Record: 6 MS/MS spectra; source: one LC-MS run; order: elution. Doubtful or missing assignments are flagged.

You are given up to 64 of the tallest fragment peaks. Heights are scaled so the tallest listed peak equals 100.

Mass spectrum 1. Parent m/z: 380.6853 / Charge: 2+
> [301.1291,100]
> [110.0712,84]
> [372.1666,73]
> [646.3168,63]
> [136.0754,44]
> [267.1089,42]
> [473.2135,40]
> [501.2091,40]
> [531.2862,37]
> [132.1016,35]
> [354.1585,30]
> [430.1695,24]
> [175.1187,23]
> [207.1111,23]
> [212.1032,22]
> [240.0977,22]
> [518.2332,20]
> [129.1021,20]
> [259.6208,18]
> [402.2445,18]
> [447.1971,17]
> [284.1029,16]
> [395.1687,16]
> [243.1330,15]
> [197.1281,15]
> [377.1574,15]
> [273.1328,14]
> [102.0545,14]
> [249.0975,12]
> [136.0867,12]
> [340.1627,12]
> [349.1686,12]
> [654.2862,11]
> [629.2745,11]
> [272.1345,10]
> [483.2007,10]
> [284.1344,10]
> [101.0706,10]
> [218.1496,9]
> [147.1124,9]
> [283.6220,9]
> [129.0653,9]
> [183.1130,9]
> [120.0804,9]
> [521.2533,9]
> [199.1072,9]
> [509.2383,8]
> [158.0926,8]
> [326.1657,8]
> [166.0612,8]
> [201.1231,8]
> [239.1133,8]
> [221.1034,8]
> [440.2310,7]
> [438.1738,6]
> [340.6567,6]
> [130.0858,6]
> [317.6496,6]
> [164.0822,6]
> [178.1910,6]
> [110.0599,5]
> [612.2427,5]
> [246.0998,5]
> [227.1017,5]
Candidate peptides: unknown

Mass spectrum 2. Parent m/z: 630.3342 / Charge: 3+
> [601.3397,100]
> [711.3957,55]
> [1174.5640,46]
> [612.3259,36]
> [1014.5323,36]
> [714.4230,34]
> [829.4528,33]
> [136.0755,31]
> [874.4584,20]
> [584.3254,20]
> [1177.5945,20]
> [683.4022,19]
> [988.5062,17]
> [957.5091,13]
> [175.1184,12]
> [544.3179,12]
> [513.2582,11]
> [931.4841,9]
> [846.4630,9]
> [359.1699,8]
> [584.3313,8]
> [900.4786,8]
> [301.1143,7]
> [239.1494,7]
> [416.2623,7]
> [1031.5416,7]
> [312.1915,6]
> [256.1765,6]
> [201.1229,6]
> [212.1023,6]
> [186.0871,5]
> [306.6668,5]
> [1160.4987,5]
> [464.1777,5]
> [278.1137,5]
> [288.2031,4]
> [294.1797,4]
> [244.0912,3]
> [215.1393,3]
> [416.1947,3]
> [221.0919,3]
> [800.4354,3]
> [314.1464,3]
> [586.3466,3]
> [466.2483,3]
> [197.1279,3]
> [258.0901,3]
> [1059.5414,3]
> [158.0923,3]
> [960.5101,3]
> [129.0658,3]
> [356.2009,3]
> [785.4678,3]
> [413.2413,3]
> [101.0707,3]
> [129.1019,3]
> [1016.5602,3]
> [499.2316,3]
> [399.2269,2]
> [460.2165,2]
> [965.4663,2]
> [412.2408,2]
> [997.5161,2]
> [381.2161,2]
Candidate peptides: no confident match

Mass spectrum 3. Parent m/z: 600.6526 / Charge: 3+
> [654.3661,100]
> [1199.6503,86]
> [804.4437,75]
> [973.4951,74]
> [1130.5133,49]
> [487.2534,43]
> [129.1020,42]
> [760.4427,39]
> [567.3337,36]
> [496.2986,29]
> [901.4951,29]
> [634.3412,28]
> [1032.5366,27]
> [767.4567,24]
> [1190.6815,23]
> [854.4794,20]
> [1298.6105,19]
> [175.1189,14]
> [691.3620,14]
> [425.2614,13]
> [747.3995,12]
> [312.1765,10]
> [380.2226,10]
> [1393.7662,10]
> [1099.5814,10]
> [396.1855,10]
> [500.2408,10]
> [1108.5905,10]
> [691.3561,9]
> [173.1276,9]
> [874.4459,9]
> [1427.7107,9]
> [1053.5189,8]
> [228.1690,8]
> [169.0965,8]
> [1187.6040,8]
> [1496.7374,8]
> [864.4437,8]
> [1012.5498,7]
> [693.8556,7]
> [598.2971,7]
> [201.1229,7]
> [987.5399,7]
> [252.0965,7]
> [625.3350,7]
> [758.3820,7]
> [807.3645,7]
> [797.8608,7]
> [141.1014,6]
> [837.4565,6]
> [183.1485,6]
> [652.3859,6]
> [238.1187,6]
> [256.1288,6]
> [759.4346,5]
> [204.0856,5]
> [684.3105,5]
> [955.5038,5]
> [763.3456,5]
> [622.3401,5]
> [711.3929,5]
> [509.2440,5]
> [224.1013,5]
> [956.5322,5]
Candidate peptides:
1. LSGGVAQAELYLAAHGSR - 85%
Marked peaks: y1 = 175.12, y6 = 598.30, y7 = 711.39, y8 = 874.45, y9 = 987.54, y11 = 1187.60, y13 2+ = 693.86, b2 = 201.12, a2 = 173.13

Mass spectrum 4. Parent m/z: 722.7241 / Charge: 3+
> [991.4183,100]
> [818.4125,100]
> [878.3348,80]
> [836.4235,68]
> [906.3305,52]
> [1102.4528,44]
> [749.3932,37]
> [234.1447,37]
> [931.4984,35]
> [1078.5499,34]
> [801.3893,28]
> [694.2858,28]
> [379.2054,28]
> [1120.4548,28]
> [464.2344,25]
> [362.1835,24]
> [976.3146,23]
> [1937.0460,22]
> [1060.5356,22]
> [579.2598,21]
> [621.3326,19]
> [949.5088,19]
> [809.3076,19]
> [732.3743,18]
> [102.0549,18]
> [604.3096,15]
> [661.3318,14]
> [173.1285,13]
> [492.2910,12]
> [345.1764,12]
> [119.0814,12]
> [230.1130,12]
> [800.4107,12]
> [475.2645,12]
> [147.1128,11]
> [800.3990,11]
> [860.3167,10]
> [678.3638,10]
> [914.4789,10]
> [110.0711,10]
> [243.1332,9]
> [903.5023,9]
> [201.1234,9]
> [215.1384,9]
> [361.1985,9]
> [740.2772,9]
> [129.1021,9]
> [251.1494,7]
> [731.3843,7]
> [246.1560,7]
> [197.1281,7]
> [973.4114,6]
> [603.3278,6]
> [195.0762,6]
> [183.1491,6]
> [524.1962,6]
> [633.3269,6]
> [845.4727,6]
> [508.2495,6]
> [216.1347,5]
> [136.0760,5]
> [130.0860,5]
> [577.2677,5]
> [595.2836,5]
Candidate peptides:
1. TQPIEFGAHQVILVANETAK - 65%
2. LHQLPYQPTVDELHFLSK at M+1 - 15%
The fragments do not clearly separate these candidates.
Marked peaks for the leading candidate: y1 = 147.11, y8 = 845.47, y18 = 1937.05, b2 = 230.11, y1-H2O = 129.10, y1-NH3 = 130.09, y2-NH3 = 201.12, immonium E = 102.05, immonium H = 110.07

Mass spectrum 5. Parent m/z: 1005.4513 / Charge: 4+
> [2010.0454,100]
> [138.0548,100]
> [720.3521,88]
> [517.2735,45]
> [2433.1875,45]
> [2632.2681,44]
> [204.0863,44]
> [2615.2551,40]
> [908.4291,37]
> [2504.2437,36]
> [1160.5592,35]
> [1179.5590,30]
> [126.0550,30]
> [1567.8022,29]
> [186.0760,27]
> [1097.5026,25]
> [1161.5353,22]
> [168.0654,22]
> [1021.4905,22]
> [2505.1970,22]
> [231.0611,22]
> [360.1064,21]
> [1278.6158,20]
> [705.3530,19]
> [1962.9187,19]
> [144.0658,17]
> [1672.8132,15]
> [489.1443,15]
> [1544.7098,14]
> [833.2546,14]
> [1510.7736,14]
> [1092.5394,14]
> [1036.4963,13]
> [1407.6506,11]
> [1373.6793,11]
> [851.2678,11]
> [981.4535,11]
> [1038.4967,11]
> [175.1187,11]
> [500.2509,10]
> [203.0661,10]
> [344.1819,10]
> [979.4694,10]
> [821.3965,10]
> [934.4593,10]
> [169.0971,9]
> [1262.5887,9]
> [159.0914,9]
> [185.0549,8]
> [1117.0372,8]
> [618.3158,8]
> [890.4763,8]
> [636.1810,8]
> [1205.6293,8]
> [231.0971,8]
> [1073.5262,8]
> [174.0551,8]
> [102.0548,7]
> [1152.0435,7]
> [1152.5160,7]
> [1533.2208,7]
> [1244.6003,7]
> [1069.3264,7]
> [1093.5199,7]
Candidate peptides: no peptide assigned

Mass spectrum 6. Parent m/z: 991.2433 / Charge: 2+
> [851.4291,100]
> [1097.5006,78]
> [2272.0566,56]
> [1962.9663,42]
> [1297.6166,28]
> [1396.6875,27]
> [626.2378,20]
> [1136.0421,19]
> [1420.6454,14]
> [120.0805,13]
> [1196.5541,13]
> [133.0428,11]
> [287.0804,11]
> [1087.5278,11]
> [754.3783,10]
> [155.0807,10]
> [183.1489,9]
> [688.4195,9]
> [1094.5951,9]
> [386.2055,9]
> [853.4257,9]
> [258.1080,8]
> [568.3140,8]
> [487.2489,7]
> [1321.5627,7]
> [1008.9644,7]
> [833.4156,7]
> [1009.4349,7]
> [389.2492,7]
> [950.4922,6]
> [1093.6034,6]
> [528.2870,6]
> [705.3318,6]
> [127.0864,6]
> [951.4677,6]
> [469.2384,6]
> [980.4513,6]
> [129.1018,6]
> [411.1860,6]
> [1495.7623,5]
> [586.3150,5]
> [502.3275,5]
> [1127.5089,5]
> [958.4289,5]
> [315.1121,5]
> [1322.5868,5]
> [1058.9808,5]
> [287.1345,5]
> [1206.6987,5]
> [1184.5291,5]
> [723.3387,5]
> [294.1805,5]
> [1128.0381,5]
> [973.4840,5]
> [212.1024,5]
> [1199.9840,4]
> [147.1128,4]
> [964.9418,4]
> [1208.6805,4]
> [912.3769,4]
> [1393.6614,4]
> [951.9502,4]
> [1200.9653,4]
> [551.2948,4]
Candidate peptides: no peptide assigned

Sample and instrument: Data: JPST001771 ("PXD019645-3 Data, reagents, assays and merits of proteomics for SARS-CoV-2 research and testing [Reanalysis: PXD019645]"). Conditions of this sample: material: cells. Protease used: trypsin. Instrument for these spectra: Orbitrap Fusion Lumos.